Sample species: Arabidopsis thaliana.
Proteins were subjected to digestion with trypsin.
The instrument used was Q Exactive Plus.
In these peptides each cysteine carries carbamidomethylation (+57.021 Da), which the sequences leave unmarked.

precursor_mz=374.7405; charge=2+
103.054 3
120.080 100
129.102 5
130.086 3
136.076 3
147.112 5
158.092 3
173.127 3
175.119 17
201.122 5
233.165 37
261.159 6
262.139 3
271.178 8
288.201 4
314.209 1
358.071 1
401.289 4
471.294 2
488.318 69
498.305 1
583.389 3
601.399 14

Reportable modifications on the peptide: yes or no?
No modifications to list.

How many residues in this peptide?
It has 7 residues.

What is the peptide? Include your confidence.
#1 FLAKAAK, very likely

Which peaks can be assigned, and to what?
120.080 immonium F
488.318 y5
233.165 a2
601.399 y6
271.178 y3-H2O
261.159 b2
147.112 y1
129.102 y1-H2O
201.122 y2-NH3
130.086 y1-NH3
471.294 y5-NH3